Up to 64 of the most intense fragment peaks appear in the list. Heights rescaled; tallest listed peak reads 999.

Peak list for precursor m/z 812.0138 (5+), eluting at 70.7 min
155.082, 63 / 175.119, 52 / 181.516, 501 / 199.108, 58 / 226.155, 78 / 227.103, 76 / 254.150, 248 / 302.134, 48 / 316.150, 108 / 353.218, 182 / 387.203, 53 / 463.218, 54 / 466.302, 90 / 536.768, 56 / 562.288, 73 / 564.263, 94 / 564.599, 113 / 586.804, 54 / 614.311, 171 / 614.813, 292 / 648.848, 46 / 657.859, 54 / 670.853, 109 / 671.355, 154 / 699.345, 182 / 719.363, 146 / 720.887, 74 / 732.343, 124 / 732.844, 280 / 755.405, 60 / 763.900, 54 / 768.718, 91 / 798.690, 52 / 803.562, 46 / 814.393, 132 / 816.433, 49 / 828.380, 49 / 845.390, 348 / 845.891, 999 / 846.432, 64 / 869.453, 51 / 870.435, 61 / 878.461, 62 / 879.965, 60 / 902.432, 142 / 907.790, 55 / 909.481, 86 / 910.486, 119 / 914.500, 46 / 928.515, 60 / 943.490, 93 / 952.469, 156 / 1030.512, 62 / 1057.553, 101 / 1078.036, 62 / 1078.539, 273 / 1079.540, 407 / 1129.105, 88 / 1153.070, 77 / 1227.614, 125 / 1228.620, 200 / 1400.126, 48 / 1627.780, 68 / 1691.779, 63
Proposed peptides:
1. FLSHDVPLFNGIVSDLFPGVVLPEPDYGHLM[Oxidation]EAMKR, weak, 55%
2. FLSHDVPLFNGIVSDLFPGVVLPEPDYGHLMEAM[Oxidation]KR, very weak, 35%
The peaks do not settle the modification site.
Precursor neutral mass: 4055.033 Da
Assigned peaks for the leading candidate: 845.390 = y14 2+; 699.345 = b6; 614.311 = b11 2+; 671.355 = a6; 1227.614 = b11; 732.343 = y12 2+; 670.853 = b12 2+; 909.481 = b8; 1078.036 = y19 2+; 763.900 = b14 2+; 175.119 = y1; 869.453 = b16-NH3 2+

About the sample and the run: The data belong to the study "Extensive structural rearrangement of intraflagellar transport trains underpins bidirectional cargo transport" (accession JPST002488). The sample material stems from Chlamydomonas reinhardtii. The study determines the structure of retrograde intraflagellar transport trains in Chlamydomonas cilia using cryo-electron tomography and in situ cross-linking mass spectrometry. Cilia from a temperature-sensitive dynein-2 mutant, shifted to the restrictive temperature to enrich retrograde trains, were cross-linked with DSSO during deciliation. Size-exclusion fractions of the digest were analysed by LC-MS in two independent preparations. The sample: strain: CC-4422 (dhc1b-3, mt+); genotype: dhc1b-3 temperature-sensitive dynein-2 heavy chain mutant; material: cilia; treatment: 34 °C for 10 hours, in situ DSSO cross-linking; medium: Tris-acetate-phosphate (TAP); extract: DSSO cross-linked peptides, size exclusion chromatography fraction; fraction: SEC B2. Proteolysis was carried out with trypsin. MS instrument: Orbitrap Eclipse.